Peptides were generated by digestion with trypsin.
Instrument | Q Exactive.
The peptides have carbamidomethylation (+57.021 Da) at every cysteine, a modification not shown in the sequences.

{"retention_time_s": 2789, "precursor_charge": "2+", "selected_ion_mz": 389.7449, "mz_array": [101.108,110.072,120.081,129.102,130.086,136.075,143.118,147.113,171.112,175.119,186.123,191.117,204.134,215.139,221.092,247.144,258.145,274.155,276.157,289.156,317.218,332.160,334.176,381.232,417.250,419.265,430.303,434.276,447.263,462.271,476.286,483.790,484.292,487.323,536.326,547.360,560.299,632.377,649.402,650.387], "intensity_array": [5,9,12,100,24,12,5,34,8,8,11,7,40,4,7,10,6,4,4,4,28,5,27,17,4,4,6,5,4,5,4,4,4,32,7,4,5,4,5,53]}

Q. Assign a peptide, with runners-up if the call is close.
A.
1) KYGLLGK [firm]

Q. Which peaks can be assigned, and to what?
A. 147.11 y1; 204.13 y2; 317.22 y3; 430.30 y4; 487.32 y5; 650.39 y6; 462.27 b4; 632.38 b6; 129.10 y1-H2O; 130.09 y1-NH3; 186.12 y2-H2O; 274.16 b2-H2O; 332.16 b3-NH3; 101.11 a1; 434.28 a4; 381.23 precursor-NH3++; 143.12 GL-CO internal; 171.11 GL internal; 221.09 YG internal; 334.18 YGL internal; 447.26 YGLL internal; 136.08 immonium Y